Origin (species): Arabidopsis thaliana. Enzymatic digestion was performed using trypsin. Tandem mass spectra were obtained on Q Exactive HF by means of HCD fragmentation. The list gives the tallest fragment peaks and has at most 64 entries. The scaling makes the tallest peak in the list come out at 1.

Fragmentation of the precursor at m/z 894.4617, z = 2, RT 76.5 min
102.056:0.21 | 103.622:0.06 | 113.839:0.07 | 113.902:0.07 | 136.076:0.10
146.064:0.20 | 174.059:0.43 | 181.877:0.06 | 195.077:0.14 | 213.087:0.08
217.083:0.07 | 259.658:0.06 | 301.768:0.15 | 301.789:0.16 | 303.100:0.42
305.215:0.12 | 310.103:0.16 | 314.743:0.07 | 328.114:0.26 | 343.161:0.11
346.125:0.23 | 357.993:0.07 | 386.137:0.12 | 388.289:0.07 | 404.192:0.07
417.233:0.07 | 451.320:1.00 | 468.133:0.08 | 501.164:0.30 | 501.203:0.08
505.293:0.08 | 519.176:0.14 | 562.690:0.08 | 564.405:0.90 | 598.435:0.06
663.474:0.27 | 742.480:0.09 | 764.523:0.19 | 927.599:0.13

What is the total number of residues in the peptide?
Number of residues: 12.

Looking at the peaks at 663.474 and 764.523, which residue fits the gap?
Between the peaks lies a gap of 101.049, matching threonine (T), for which the residue mass is 101.048.

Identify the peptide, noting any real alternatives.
{"[Acetyl]-METDLNDYTVIK[TMTpro]": "very likely"}

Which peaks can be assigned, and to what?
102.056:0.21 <immonium E> | 103.622:0.06 <?> | 113.839:0.07 <?> | 113.902:0.07 <?> | 136.076:0.10 <immonium Y>
146.064:0.20 <a1> | 174.059:0.43 <b1> | 181.877:0.06 <?> | 195.077:0.14 <?> | 213.087:0.08 <?>
217.083:0.07 <internal-TD> | 259.658:0.06 <?> | 301.768:0.15 <?> | 301.789:0.16 <?> | 303.100:0.42 <b2>
305.215:0.12 <tag ion> | 310.103:0.16 <?> | 314.743:0.07 <?> | 328.114:0.26 <internal-ETD-H2O> | 343.161:0.11 <internal-DLN>
346.125:0.23 <internal-ETD> | 357.993:0.07 <?> | 386.137:0.12 <b3-H2O> | 388.289:0.07 <?> | 404.192:0.07 <?>
417.233:0.07 <?> | 451.320:1.00 <y1> | 468.133:0.08 <?> | 501.164:0.30 <b4-H2O> | 501.203:0.08 <?>
505.293:0.08 <?> | 519.176:0.14 <b4> | 562.690:0.08 <?> | 564.405:0.90 <y2> | 598.435:0.06 <?>
663.474:0.27 <y3> | 742.480:0.09 <?> | 764.523:0.19 <y4> | 927.599:0.13 <?>

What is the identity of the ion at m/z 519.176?
The signal at m/z 519.176 is annotated b4: the first 4 residues (METD), charge 1+.